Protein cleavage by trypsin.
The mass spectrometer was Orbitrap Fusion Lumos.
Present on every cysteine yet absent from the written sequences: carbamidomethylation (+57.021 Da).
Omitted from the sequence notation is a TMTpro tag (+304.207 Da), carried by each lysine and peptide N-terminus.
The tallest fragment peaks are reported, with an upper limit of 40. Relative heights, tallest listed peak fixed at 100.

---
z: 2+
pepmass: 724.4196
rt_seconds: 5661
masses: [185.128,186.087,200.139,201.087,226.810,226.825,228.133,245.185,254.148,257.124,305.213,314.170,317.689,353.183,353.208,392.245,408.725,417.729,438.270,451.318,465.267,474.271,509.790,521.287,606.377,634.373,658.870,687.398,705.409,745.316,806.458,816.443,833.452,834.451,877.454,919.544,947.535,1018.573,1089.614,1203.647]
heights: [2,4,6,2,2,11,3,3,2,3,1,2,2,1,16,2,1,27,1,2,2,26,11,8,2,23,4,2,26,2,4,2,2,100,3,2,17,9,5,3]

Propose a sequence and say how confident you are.
SELAELAANIL - confident, 99%

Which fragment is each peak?
y(2) (245.19) | b(1) (392.25) | b(2) (521.29) | b(3) (634.37) | b(4) (705.41) | b(5) (834.45) | b(6) (947.54) | b(7) (1018.57) | b(8) (1089.61) | b(9) (1203.65) | b(4)-H2O (687.40) | b(5)-H2O (816.44) | a(3) (606.38) | a(5) (806.46) | a(6) (919.54) | int LA (185.13) | int AN (186.09) | int NI-CO (200.14) | int AE (201.09) | int NI (228.13) | int AAN (257.12) | int ELA (314.17) | tag ion (305.21)

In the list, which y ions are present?
y2.

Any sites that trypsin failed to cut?
No, none.

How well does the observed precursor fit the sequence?
Taking 724.4200 as the calculated m/z, the error equals -0.6 ppm.

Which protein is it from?
PhoH-like ATPase (phoH, Q6MPT0), residues 437 to 447.